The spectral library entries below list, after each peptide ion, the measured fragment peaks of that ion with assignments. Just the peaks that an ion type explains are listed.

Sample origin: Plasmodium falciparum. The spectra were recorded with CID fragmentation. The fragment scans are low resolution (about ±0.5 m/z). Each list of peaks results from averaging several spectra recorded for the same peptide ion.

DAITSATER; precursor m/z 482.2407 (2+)
186.92: 0.08 "b2"
272.23: 0.09 "a3"
300.23: 0.26 "b3"
389.37: 0.52 "y7^2+"
401.41: 0.27 "b4"
402.39: 0.06 "b4 isotope"
405.41: 0.28 "y3"
470.26: 0.21 "b5-18"
473.41: 1.00 "p-18^2+"
476.25: 0.25 "y4"
488.33: 0.08 "b5"
541.28: 0.17 "b6-18"
559.31: 0.08 "b6"
563.40: 0.61 "y5"
564.42: 0.11 "y5 isotope"
660.43: 0.03 "b7"
664.40: 0.99 "y6"
665.32: 0.17 "y6 isotope"
777.40: 0.18 "y7"
778.47: 0.07 "y7 isotope"
789.49: 0.08 "b8"
Estimated confidence: 0.99